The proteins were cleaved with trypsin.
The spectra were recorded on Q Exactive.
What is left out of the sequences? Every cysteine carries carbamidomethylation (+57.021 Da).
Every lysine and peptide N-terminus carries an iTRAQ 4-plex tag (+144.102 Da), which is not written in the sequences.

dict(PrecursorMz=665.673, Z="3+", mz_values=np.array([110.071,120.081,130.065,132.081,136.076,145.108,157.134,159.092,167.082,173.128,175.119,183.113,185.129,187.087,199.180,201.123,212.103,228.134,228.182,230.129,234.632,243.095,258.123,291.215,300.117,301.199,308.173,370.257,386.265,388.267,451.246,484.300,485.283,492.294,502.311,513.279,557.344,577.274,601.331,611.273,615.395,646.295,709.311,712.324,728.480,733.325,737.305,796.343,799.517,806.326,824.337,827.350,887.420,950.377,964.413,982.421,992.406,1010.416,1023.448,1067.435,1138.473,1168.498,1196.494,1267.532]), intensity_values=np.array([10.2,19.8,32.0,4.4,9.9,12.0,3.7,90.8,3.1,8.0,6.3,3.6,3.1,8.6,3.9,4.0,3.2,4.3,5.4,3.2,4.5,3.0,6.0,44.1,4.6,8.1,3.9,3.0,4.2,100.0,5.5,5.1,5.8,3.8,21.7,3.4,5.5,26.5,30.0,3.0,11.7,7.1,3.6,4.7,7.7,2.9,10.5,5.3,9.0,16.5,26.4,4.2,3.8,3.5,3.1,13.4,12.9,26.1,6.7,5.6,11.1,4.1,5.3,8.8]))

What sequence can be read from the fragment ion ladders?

The precursor appears at m/z 665.673 with charge 3+; its neutral mass is 1993.997 Da.

y series (read from the C-terminus; start 19.018, water plus a proton):
y1 291.215: +272.197 = K(+144.10)
y2 388.267: +97.052 = P
y3 502.311: +114.044 = N
y4 615.395: +113.084 = L/I
y5 728.480: +113.085 = L/I
y6 799.517: +71.037 = A
What remains between the final y ion and the whole peptide (MH+)? 1195.49 = a gap, left open

b ladder, starting at 1.007 for a proton, read from the N-terminus:
b1 308.173: +307.166 = Y with the terminal +144.10
b 577.274: +269.101 = a gap, left open
b 737.305: +160.031 = C(+57.02)
b 824.337: +87.032 = S
b 1010.416: +186.079 = W
b 1196.494: +186.078 = W
b 1267.532: +71.038 = A

What the steps support is Y[gap 269.101]CSWWALLNPK; they leave the rest open. L = Leu or Ile.

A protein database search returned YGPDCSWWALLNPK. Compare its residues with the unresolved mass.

Gap 269.101 -> GPD (269.101)
The peptide's calculated mass is 1993.996 Da.

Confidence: confident, 99%
Peak annotations: 388.267 [y2]; 159.092 [W immonium]; 291.215 [y1]; 577.274 [b4]; 824.337 [b6]; 1010.416 [b7]; 502.311 [y3]; 806.326 [b6-H2O]; 982.421 [a7]; 992.406 [b7-H2O]; 145.108 [tag ion]; 615.395 [y4]; 737.305 [b5]; 136.076 [Y immonium]; 799.517 [y6]; 1267.532 [b9]; 728.480 [y5]; 258.123 [WA internal]; 485.283 [y3-NH3]; 796.343 [a6]; 1196.494 [b8]; 484.300 [y3-H2O]; 228.134 [LN internal]; 1168.498 [a8]; 308.173 [b1]; 157.134 [AL-CO internal]; 709.311 [a5]; 212.103 [NP internal]; 230.129 [WA-CO internal]; 185.129 [AL internal]; 370.257 [y2-H2O]